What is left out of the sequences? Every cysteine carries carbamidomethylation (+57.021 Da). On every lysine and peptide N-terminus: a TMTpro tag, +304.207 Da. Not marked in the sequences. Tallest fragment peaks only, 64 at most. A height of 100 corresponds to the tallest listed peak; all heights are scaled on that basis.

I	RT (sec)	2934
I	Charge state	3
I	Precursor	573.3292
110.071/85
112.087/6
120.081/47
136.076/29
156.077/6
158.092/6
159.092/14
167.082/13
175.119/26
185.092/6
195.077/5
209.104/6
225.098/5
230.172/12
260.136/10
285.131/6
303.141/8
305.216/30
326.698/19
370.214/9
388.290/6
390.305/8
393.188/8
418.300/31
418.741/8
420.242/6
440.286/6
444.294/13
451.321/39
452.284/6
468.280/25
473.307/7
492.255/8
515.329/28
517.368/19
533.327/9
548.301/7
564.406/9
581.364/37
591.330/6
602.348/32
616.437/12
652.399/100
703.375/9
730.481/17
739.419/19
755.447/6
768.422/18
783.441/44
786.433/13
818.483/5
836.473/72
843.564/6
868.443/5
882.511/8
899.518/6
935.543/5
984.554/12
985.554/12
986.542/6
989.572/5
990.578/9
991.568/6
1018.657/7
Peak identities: [(175.119, "y1 +R"), (444.294, "y4 +VVA"), (515.329, "y5 +A"), (326.698, "y6++ +H"), (739.419, "y7 +S"), (370.214, "y7++"), (836.473, "y8 +P"), (418.741, "y8++"), (935.543, "y9 +V"), (468.280, "b1 +Y"), (581.364, "b2 +L"), (652.399, "b3 +A"), (783.441, "b4 +M"), (882.511, "b5 +V"), (158.092, "y1-NH3"), (440.286, "a1"), (755.447, "a4"), (167.082, "int(PS-H2O)"), (185.092, "int(PS)"), (209.104, "int(HA)"), (225.098, "int(SH)"), (393.188, "int(PSHA)"), (492.255, "int(PSHAV)"), (591.330, "int(PSHAVV)"), (110.071, "H immonium"), (112.087, "R-NH3 immonium"), (136.076, "Y immonium"), (305.216, "cleaved tag")]
Likeliest peptide: YLAMVPSHAVVAR - very high
PTMs: only the fixed ones | Molecular formula: C72[13C]7H129N19[15N]2O19S | Monoisotopic mass: 1716.9670 Da | Precursor mass error: -0.7 ppm | Share of listed intensity explained: 59% | Precursor neutral mass: 1716.966 Da | Termini: one end was not made by the enzyme

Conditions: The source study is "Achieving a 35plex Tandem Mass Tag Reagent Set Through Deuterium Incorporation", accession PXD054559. Species of origin: Homo sapiens. Sample details: material: cells. The proteins underwent trypsin digestion. The fragmentation method was HCD.